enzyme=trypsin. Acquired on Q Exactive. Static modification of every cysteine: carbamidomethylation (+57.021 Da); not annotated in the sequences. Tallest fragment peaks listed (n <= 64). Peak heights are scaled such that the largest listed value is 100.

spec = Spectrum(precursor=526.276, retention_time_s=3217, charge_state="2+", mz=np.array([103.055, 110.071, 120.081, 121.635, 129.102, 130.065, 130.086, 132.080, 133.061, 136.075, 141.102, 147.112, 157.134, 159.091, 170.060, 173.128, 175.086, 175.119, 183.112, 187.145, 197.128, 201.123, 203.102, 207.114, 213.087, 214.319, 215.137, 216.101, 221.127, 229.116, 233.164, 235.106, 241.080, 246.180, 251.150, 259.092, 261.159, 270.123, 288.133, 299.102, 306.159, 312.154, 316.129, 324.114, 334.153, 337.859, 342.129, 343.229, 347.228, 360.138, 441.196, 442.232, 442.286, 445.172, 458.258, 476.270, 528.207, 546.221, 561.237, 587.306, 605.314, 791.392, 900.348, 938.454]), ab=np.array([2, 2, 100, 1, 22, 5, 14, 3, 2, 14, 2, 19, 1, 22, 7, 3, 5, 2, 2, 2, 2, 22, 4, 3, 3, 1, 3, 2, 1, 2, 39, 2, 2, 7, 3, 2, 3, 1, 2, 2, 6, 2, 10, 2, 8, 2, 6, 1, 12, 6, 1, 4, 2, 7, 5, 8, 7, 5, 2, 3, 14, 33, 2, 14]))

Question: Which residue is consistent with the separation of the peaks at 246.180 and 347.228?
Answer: For a gap of 101.048, the match is threonine (T), with residue mass 101.048.

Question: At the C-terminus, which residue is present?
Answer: It is lysine (K).

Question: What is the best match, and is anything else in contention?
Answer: {"IFWEETVK": "99%"}

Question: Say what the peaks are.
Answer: 120.081 imm. F | 129.102 y(1)-H2O+ | 130.086 y(1)-NH3+ | 147.112 y(1)+ | 159.091 imm. W | 173.128 int TV-CO | 183.112 int TV-H2O | 201.123 int TV | 233.164 a(2)+ | 241.080 int EE-H2O | 246.180 y(2)+ | 259.092 int EE | 261.159 b(2)+ | 288.133 int WE-CO | 306.159 int FW-CO | 316.129 int WE | 334.153 int FW | 342.129 int EET-H2O | 347.228 y(3)+ | 360.138 int EET | 445.172 int WEE | 458.258 y(4)-H2O+ | 476.270 y(4)+ | 546.221 int WEET | 587.306 y(5)-H2O+ | 605.314 y(5)+ | 791.392 y(6)+ | 938.454 y(7)+

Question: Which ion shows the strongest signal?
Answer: The peak at m/z 120.081 is assigned to imm. F, which represents the immonium ion of phenylalanine.

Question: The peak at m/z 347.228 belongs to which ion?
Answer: That peak, m/z 347.228, is y(3)+: the last 3 residues (TVK), charge 1+.

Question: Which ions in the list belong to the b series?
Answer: b2.

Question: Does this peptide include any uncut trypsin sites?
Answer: Missed cleavages: none.